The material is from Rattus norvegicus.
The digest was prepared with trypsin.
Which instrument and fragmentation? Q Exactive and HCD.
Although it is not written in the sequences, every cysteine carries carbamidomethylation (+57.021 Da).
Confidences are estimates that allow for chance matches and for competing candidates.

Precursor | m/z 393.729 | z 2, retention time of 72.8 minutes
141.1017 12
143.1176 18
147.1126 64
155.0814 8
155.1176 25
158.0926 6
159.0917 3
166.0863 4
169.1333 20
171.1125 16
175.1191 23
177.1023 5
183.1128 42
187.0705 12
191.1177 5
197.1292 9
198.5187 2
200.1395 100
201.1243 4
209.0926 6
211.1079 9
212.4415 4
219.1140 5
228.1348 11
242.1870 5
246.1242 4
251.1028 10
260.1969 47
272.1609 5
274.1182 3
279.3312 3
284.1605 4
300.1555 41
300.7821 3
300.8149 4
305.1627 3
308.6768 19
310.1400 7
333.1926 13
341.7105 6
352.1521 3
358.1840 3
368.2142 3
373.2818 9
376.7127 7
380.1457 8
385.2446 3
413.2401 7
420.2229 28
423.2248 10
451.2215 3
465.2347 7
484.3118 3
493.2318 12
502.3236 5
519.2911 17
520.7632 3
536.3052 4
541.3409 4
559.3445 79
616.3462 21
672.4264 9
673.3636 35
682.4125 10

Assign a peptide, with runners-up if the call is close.
LGPVSWK
Chance of being right: 0.99
Alternative assignments: -

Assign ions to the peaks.
143.1176 → a(2)
147.1126 → y(1)
159.0917 → immonium W
171.1125 → b(2)
284.1605 → PVS internal
308.6768 → y(5)^2
333.1926 → y(2)
420.2229 → y(3)
519.2911 → y(4)
616.3462 → y(5)
673.3636 → y(6)

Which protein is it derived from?
Similar to SCO cytochrome oxidase deficient homolog 1 (Yeast) (Predicted) (Sco1, A6HFH6), residues 73 to 79.